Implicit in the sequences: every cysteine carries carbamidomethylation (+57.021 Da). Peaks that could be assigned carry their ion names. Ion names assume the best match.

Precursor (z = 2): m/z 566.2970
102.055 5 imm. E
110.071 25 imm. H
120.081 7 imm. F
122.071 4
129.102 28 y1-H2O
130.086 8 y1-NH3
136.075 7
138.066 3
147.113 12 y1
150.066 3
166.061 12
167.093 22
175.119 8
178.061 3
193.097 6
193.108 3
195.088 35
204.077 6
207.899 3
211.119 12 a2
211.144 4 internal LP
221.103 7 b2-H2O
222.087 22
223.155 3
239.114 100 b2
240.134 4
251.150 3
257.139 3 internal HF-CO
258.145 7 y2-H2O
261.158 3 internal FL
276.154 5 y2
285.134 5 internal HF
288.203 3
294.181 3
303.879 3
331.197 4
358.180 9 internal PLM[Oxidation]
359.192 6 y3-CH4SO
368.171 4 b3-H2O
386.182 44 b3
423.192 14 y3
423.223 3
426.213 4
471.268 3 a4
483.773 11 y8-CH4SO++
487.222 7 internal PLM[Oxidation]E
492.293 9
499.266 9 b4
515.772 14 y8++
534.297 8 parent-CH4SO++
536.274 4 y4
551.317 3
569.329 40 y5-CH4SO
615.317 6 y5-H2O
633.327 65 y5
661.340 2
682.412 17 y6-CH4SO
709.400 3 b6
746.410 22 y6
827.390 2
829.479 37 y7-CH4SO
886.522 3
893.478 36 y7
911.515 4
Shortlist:
1) THFLPLM[Oxidation]EK [99%]
Mass error: +0.0 ppm
Bonds covered: 8 of 8
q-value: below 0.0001

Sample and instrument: Species of origin: Homo sapiens. The digesting enzyme was trypsin. How were the spectra acquired? On Q Exactive, using HCD.